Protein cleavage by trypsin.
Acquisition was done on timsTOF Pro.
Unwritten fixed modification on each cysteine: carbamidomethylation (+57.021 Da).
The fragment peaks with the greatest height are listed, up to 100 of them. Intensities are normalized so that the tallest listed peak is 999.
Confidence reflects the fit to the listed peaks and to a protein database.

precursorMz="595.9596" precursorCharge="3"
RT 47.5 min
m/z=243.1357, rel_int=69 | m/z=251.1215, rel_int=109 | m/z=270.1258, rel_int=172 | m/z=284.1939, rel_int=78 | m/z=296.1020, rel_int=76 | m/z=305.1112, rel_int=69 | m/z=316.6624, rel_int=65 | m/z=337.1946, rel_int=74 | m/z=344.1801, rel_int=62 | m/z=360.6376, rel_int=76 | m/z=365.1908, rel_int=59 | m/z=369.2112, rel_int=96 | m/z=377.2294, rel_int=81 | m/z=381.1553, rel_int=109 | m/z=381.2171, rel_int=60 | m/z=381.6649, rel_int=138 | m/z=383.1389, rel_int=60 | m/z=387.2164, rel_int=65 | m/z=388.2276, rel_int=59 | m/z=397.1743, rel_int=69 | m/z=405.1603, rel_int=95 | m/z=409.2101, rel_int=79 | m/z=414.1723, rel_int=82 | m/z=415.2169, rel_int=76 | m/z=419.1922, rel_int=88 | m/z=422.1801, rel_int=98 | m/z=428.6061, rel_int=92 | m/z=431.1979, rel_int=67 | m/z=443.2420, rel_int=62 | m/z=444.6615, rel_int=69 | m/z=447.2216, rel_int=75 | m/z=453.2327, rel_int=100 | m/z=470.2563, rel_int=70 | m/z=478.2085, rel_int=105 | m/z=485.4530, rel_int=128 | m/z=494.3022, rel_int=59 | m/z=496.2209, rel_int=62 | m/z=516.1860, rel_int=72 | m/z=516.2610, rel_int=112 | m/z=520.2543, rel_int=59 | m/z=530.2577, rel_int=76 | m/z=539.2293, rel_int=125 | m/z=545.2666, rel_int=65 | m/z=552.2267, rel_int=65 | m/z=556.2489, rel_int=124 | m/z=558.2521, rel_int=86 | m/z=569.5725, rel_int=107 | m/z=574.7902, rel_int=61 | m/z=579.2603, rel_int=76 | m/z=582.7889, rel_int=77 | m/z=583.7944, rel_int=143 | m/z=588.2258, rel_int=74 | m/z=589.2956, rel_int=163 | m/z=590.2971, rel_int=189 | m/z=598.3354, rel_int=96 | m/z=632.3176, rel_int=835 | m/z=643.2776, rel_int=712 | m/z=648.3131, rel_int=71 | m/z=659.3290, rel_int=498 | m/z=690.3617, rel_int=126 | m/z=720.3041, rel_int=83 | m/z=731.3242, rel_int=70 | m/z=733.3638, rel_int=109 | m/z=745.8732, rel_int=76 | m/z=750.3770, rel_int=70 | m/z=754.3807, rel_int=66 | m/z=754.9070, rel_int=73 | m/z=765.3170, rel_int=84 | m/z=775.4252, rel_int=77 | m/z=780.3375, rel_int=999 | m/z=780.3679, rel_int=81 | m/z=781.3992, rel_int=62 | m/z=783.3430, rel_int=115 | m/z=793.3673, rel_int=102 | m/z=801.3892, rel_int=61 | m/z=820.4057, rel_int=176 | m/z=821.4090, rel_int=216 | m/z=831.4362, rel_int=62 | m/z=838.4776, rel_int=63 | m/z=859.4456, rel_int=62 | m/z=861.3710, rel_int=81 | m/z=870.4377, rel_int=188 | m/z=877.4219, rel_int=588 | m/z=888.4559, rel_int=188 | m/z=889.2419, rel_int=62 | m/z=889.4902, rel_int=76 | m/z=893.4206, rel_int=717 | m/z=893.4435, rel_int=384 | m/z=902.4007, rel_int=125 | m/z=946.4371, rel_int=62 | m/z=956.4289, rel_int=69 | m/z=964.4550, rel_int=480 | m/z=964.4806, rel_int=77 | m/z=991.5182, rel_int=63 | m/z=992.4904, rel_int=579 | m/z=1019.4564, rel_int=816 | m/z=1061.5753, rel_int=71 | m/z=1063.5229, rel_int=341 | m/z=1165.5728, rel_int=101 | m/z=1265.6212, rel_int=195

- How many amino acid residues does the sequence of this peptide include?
  It has 15 residues.

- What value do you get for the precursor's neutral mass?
  1784.857 Da; that is (m/z − 1.00728) times 3.

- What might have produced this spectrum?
  FMEITTAVIHSHEDR
Conf.: confident, 99%
Could also be: none close

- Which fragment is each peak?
  251.12 a2, 344.18 int(EIT), 381.66 y6-H2O++, 419.19 y3, 447.22 y7++, 539.23 y4-NH3, 556.25 y4, 582.79 y10++, 643.28 y5, 745.87 y13-NH3++, 754.38 y13++, 780.34 y6, 893.42 y7, 893.44 b8, 992.49 y8, 1063.52 y9, 1265.62 y11

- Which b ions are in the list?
  b8.

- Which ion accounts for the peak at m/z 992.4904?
  Peak at m/z 992.4904, assigned y8: the last 8 residues (VIHSHEDR), charge 1+.

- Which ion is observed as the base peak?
  At m/z 780.3375 the ion is y6, which denotes the last 6 residues (HSHEDR), charge 1+.